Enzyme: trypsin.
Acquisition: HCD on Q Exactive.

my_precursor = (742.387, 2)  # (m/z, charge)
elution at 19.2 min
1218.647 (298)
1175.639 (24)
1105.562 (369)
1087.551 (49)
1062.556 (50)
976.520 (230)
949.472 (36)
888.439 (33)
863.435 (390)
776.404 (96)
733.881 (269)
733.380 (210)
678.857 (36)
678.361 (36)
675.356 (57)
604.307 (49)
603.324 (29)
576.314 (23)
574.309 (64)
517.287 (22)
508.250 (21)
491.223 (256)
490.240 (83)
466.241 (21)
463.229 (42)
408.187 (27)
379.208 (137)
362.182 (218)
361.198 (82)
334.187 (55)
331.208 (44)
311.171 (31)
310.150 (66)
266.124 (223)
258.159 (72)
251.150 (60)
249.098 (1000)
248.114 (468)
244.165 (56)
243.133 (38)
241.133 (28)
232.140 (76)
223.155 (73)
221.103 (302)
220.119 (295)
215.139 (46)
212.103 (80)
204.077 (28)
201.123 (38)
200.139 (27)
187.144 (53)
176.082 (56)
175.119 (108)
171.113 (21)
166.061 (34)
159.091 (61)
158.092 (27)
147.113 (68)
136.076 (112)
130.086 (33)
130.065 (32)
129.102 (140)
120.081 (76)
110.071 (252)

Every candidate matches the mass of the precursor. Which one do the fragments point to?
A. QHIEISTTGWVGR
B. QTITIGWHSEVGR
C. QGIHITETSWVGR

(A)

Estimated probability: 0.99
Ion assignments:
249.098 → b2-NH3
248.114 → b2-H2O
863.435 → y8
1105.562 → y10
1218.647 → y11
733.881 → precursor-H2O 2+ isotope
491.223 → b4-NH3
110.071 → immonium H
976.520 → y9
266.124 → b2
362.182 → b3-NH3
733.380 → precursor-H2O 2+
379.208 → b3
175.119 → y1
776.404 → y7
490.240 → b4-H2O
361.198 → b3-H2O
232.140 → y2
223.155 → internal HI-CO
574.309 → y5
159.091 → immonium W
251.150 → internal HI
675.356 → y6
1087.551 → y10-H2O
604.307 → b5-NH3
215.139 → internal IE-CO
331.208 → y3
201.123 → internal IS
243.133 → internal IE
949.472 → b9-H2O
678.857 → y12 2+ isotope
678.361 → y12 2+
603.324 → b5-H2O
158.092 → y1-NH3
517.287 → y4
508.250 → b4